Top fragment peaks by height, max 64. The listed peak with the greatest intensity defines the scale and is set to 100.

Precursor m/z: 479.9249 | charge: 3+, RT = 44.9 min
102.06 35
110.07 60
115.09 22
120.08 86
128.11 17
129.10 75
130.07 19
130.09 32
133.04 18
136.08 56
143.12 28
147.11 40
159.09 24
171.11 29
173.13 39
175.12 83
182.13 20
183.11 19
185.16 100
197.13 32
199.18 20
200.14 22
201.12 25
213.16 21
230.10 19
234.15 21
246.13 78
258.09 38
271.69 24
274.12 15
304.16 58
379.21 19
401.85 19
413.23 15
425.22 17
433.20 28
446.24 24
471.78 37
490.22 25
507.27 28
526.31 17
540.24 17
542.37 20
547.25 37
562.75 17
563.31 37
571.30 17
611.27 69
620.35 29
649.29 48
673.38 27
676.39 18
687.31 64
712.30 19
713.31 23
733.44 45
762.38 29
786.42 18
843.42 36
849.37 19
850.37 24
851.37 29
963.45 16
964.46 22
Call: AERYEIISEISK - probable, 90%
PTMs: none
Calculated mass: 1436.7511 Da
Mass error: +1.2 ppm
Cleavages seen: 6 of 11
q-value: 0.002
Protein match: Dedicator of cytokinesis protein 11 (DOCK11, Q5JSL3)
Position in protein: 1709-1720
Precursor neutral mass: 1436.753 Da
Residues whose order the peaks leave open: A1-E2, R3-E5, S8-I10
Assigned peaks: [(129.10, "y(1)-H2O"), (136.08, "imm Y"), (649.29, "b(5)"), (147.11, "y(1)"), (563.31, "y(5)"), (102.06, "imm E"), (130.09, "y(1)-NH3"), (762.38, "b(6)"), (234.15, "y(2)"), (676.39, "y(6)"), (413.23, "y(10)+++")]
Probable co-eluting peptide: QVIIQGFR, 2+, precursor 480.79. Ions: y(1) 175.12, y(3) 379.21, y(4) 507.27, y(5) 620.35, y(6) 733.44

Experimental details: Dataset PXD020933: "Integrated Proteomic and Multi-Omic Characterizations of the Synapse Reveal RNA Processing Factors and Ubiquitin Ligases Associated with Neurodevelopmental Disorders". The study covers Homo sapiens and Mus musculus. Digest: trypsin. Fragment spectra were generated by HCD and measured on Q Exactive.